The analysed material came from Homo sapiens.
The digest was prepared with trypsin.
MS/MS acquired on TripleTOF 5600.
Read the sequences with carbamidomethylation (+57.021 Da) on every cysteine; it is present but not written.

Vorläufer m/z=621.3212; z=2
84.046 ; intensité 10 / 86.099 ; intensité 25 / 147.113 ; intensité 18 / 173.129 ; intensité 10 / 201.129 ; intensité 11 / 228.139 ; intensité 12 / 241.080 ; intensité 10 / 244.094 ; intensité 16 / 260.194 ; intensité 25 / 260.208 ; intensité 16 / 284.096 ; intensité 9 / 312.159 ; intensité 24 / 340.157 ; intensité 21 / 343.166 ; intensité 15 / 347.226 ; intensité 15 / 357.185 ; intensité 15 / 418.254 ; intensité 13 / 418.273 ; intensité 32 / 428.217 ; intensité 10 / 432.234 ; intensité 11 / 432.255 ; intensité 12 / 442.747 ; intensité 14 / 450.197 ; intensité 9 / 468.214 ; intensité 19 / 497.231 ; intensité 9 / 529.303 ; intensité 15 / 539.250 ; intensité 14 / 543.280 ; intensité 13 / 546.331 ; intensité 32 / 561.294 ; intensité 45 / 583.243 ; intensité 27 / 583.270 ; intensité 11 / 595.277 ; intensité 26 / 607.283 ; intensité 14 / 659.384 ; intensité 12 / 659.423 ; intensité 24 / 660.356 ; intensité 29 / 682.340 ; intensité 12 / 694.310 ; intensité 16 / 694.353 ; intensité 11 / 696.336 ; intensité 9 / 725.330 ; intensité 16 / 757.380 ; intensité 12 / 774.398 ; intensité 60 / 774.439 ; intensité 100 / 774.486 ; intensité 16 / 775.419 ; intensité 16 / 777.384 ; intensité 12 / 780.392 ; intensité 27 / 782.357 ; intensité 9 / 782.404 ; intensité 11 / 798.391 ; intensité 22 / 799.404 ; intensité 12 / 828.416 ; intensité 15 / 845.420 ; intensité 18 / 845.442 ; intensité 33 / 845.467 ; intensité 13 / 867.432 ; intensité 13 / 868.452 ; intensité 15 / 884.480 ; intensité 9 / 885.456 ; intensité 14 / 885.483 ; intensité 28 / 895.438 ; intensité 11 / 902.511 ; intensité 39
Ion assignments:
| m/z | ion |
|---|---|
| 84.05 | a1 |
| 86.10 | Imm-L/I |
| 147.11 | y1 |
| 241.08 | b2 |
| 260.19 | y2 |
| 312.16 | a3 |
| 340.16 | b3 |
| 343.17 | int(VQD) |
| 347.23 | y3 |
| 418.27 | y4 |
| 428.22 | int(DLQA) |
| 442.75 | y8-H2O^2+ |
| 450.20 | b4-H2O |
| 468.21 | b4 |
| 529.30 | y5-NH3 |
| 546.33 | y5 |
| 583.24 | b5 |
| 659.42 | y6 |
| 696.34 | b6 |
| 774.44 | y7 |
| 867.43 | a8 |
| 884.48 | y8-H2O |
| 885.46 | y8-NH3 |
| 895.44 | b8 |
| 902.51 | y8 |
Top candidate: [-17.0265]-QEVQDLQASLK, 0.99
Theoretical neutral mass: 1240.6299 Da
Precursor error: -1.7 ppm
Backbone bonds with an ion: 9 of 10
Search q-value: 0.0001
Protein: Early endosome antigen 1 (EEA1, Q15075)